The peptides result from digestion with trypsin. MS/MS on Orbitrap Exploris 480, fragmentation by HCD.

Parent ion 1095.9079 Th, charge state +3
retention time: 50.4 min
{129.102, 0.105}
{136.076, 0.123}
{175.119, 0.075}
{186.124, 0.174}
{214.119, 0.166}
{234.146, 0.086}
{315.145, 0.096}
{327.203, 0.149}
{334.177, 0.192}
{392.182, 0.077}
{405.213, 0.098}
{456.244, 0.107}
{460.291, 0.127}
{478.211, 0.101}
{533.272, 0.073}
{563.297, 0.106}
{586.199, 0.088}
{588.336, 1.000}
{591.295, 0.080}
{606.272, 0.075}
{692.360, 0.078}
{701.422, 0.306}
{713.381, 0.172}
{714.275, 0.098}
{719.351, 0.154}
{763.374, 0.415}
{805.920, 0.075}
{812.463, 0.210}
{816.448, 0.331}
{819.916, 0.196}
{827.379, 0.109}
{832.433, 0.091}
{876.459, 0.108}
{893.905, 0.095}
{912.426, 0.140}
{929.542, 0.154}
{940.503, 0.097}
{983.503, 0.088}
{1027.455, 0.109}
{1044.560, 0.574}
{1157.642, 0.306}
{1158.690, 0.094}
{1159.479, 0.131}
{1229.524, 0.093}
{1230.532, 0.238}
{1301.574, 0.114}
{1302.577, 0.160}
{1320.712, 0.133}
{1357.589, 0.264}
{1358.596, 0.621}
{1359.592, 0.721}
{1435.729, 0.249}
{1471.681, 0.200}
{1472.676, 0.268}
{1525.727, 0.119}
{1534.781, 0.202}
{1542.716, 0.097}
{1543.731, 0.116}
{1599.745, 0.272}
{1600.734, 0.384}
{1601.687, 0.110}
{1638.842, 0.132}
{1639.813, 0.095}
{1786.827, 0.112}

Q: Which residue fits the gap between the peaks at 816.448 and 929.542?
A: The spacing of 113.094 matches leucine or isoleucine (L/I), whose residue mass is 113.084.

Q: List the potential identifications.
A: NVLESGLVKPEDEDLIVDYIDIDLPGSLSK
Match confidence: near certain, 99%

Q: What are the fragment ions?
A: 588.336 y6; 1044.560 y10; 763.374 b14++; 816.448 y8; 701.422 y7; 1157.642 y11; 1435.729 y13; 812.463 b8; 1534.781 y14; 819.916 b15++; 186.124 a2; 713.381 b7; 214.119 b2; 929.542 y9; 327.203 b3; 1320.712 y12; 1638.842 b15; 136.076 imm(Y); 1525.727 b14; 876.459 b16++; 456.244 b4; 129.102 y1-H2O; 983.503 b18++; 586.199 PEDED internal; 234.146 y2; 392.182 DYI internal

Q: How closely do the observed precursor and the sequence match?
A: The calculated m/z is 1095.9045, so the error is +3.1 ppm.

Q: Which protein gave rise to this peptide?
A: DUF2723 domain-containing protein (Celly_1849, F0RCH5, Cellulophaga lytica), residues 820 to 849.

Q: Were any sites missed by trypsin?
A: No.